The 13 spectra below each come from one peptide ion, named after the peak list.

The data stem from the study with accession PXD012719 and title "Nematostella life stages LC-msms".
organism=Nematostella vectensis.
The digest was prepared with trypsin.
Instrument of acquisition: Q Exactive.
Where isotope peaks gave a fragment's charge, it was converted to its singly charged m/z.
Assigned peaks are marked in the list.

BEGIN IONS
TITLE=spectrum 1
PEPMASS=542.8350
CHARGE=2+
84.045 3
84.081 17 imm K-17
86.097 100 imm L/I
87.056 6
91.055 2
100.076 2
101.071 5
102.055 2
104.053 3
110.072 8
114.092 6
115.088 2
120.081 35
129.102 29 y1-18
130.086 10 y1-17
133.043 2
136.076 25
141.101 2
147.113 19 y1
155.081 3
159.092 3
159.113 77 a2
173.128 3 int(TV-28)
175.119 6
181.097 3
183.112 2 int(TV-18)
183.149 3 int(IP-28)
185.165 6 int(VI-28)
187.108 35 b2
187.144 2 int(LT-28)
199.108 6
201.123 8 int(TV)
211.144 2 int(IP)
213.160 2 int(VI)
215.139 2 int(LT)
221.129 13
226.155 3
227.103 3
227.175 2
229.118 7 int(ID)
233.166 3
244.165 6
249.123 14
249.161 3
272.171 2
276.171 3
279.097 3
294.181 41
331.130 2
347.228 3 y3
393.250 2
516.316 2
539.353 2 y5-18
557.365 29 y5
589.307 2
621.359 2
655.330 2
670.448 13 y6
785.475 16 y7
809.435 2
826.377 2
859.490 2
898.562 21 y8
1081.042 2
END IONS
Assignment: SVIDIPLTVK (confidence 99%)

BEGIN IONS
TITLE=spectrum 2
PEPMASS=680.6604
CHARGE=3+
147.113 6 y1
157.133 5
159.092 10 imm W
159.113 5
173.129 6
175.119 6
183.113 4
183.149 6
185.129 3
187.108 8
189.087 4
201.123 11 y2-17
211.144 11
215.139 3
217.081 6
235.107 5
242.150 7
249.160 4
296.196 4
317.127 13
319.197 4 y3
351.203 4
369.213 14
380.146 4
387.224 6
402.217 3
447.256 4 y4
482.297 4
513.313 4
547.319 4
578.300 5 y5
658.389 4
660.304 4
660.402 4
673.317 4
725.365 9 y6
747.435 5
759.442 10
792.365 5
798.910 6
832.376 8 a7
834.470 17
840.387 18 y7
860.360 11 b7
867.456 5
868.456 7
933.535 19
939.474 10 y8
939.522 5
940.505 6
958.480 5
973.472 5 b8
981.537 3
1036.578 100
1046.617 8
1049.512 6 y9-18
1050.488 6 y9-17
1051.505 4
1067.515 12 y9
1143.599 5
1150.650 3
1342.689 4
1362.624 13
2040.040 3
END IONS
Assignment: MNGKDQWIQVDFMQTAK (confidence 99%)

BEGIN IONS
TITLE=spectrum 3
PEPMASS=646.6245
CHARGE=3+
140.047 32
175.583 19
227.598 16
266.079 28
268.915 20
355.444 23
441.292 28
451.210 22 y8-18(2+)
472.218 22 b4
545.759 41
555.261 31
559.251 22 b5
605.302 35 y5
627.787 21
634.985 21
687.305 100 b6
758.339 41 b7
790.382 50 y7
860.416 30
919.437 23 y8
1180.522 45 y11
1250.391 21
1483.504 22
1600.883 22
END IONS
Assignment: REGESQASSSENAYSHAK (confidence 90%)

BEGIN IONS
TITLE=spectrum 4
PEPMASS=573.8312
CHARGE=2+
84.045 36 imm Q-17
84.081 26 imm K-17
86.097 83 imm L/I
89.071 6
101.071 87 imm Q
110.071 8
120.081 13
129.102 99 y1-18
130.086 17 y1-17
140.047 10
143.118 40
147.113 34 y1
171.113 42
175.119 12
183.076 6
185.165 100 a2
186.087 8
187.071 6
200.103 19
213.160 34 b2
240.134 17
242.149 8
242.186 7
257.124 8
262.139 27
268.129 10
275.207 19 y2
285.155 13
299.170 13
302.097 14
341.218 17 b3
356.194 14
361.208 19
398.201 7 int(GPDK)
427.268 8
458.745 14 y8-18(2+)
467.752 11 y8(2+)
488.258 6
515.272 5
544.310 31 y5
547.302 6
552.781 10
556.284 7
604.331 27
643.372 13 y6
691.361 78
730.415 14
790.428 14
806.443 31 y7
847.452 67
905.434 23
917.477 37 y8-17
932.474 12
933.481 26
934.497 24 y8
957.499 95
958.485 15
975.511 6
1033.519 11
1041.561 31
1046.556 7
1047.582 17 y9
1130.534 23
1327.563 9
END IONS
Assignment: VLQYVGPDKK (confidence 99%)

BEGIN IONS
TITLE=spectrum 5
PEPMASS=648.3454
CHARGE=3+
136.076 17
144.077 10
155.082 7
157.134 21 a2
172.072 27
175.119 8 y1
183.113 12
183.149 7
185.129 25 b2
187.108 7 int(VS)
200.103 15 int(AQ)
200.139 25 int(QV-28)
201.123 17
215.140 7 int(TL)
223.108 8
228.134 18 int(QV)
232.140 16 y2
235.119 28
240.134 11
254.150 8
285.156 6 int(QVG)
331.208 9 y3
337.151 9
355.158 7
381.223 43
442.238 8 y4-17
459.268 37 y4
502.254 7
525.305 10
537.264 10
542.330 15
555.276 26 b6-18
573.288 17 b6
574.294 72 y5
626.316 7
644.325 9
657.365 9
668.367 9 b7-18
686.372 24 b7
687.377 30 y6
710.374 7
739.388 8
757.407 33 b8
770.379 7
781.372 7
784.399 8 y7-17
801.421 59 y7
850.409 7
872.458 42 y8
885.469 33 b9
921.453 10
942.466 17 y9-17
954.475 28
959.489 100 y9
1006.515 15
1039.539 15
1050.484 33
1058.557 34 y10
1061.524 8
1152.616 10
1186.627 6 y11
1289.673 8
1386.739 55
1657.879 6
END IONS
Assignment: IAADTTLAQVSANIDQVGR (confidence 99%)

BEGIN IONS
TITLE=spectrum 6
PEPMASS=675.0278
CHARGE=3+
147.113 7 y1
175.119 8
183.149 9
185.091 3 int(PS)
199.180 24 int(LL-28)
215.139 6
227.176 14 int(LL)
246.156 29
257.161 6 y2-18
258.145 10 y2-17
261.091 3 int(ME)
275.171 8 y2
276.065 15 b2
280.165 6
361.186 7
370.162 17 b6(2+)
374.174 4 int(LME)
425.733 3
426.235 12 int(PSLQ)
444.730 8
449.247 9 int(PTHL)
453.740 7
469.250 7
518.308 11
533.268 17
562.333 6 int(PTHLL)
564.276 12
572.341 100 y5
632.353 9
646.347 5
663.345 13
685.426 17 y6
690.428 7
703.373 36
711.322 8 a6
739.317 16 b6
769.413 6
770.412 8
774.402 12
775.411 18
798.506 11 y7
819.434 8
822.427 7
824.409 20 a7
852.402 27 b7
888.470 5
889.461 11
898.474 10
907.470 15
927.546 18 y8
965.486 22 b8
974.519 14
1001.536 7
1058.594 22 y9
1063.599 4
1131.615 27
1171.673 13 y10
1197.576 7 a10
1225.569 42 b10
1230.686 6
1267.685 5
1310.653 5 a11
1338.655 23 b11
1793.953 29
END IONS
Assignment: DC(cam)KPTHLLMEIIPSLQK (confidence 99%)

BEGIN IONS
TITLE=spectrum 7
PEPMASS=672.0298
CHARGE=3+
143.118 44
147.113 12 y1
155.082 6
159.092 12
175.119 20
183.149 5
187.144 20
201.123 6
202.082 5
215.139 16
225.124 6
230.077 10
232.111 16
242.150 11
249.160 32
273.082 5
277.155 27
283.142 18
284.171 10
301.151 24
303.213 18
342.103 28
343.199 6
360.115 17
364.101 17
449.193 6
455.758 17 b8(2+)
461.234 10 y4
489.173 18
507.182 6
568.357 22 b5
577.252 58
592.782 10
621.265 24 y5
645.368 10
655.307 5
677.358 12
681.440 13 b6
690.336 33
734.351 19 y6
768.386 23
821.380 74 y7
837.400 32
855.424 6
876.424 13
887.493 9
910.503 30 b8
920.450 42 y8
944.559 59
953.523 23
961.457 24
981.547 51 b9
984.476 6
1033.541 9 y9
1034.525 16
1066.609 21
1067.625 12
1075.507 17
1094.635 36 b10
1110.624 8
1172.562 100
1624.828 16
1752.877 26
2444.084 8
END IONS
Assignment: VRVNVLNDALVSIC(cam)NAEK (confidence 99%)

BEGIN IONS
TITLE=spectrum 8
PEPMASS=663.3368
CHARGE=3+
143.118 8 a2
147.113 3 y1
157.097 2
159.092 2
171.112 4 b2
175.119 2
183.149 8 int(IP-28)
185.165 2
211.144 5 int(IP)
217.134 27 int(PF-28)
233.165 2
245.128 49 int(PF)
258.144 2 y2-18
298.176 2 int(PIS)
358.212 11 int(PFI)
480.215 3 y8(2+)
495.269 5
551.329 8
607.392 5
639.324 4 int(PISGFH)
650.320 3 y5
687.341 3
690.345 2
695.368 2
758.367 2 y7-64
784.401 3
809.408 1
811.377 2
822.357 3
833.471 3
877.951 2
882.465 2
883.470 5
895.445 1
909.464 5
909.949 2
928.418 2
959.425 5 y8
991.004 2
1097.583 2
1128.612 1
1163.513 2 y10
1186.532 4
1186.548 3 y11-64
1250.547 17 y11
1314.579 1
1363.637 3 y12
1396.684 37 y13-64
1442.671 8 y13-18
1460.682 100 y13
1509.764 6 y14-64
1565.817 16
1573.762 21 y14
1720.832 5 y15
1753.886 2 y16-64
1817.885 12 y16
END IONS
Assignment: AVPFIPISGFHGDNM(ox)LEK (confidence 99%)

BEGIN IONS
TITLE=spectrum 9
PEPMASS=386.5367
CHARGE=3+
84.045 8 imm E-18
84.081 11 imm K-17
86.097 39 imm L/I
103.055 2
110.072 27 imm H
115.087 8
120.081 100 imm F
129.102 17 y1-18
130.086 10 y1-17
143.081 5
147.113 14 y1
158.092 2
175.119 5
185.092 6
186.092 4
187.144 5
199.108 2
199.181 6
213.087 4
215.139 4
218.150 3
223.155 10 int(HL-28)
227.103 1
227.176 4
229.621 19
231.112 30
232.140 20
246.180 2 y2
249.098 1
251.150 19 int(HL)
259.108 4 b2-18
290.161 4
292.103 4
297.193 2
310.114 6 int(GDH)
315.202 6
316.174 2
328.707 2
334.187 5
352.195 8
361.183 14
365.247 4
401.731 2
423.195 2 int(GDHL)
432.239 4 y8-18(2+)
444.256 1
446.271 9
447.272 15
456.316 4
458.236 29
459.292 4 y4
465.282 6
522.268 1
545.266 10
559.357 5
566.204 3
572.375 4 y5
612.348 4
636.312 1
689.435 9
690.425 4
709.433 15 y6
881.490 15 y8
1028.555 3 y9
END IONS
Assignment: EFGDHLVNVK (confidence 99%)

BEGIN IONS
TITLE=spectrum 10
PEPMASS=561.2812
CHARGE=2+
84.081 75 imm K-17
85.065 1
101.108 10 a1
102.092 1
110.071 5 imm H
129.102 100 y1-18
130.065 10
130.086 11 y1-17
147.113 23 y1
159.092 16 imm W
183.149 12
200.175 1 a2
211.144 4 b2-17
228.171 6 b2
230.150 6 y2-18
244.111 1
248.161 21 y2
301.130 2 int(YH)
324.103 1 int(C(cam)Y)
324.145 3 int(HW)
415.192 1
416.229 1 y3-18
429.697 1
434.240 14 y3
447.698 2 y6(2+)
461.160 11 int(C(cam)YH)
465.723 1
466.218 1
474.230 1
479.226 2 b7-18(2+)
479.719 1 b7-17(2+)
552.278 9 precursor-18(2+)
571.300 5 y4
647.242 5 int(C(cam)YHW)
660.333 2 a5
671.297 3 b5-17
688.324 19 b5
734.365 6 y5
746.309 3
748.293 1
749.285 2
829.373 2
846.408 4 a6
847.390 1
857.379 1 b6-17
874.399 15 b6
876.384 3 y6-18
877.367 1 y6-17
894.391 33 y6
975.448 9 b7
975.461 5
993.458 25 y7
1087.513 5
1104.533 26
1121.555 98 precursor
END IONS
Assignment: KVC(cam)YHWTK (confidence 99%)

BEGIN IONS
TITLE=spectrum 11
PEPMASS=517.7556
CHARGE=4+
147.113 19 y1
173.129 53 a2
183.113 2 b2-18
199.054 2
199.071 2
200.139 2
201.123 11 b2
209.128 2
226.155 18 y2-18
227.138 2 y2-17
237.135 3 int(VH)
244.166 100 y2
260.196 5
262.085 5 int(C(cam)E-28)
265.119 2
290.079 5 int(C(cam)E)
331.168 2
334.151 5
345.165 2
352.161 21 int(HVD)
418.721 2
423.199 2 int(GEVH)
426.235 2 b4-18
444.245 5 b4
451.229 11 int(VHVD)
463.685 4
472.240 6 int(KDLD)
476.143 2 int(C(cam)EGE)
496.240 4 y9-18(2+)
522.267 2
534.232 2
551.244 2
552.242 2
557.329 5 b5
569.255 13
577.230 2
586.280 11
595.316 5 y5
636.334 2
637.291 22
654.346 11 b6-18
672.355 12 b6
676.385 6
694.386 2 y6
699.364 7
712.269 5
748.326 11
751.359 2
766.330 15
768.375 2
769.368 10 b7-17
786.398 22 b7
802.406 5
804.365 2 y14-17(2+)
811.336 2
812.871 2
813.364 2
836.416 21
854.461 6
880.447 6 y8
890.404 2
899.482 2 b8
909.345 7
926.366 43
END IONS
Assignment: SIKDLDNIC(cam)EGEVHVDPK (confidence 99%)

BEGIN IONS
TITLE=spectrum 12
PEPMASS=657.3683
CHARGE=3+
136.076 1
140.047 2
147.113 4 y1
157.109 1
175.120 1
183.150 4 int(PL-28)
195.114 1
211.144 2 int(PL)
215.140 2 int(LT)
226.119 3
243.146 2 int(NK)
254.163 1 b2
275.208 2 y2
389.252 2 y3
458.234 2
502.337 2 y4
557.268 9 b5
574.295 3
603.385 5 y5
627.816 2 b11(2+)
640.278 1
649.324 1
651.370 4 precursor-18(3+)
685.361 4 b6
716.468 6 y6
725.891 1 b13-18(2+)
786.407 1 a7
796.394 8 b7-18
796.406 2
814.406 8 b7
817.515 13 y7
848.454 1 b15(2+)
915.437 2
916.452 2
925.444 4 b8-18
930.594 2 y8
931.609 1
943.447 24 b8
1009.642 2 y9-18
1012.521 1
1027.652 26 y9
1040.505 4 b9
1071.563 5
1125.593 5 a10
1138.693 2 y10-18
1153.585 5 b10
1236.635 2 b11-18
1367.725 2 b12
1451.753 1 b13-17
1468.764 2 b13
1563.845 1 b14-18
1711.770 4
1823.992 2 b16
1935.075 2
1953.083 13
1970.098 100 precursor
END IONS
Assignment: RPTSDKEEPLTLTLNKK (confidence 99%)

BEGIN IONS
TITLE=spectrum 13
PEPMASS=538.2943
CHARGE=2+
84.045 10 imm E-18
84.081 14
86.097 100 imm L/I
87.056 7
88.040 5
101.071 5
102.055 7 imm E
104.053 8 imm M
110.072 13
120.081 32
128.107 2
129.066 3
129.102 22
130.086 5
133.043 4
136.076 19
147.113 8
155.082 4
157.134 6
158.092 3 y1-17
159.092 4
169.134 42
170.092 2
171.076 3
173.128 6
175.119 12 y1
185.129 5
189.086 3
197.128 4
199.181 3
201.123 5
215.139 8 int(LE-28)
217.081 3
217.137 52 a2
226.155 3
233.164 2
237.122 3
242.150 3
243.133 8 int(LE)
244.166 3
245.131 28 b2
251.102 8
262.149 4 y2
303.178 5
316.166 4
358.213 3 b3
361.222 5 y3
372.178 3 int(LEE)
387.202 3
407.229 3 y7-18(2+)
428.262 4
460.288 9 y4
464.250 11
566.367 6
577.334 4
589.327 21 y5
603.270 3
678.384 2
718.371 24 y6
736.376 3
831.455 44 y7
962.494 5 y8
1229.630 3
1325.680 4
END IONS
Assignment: LMLEEVVSR (confidence 99%)